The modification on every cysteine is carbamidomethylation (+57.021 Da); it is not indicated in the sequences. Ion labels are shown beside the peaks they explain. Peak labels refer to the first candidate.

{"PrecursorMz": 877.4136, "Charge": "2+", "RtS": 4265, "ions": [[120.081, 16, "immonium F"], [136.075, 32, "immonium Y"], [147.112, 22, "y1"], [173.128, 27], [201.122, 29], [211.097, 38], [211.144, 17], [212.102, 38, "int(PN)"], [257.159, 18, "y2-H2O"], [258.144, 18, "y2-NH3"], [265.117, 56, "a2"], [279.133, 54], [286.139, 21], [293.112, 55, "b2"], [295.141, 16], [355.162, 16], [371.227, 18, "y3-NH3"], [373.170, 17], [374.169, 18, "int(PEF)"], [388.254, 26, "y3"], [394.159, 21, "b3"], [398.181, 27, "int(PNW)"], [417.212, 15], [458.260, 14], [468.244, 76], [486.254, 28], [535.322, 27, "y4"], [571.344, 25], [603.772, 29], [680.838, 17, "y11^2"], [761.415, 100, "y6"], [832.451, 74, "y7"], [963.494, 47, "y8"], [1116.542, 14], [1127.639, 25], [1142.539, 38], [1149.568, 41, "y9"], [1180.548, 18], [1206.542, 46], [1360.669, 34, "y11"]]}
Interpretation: YETPNWMAPEFLQK
Reliability: 0.99
Monoisotopic mass: 1752.8181 Da; Precursor mass error: -3.1 ppm; Share of listed intensity explained: 56%; Protein match: Integrin-linked protein kinase-like (LOC116295763, A0A6P8I3Q5); Protein positions: 347-360; Residues whose order the peaks leave open: Y1-E2, P4-N5, P9-E10, L12-Q13

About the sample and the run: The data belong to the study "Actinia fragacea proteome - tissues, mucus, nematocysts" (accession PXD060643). Source organism: Actinia fragacea. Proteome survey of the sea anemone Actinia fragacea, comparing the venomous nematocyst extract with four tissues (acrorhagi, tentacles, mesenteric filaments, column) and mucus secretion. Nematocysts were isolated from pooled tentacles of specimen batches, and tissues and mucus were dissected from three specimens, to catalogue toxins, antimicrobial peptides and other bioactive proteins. SDT lysis with sonication (tissues homogenised), FASP with trypsin digestion, C18 desalting; nano-LC-MS/MS on PepMap C18 column, Q Exactive HF, positive mode, data-dependent top-15 acquisition. The sample: material: nematocysts; extract: SDT buffer protein extract, trypsin digest. Digestion protease: trypsin. Spectra were acquired on Q Exactive HF.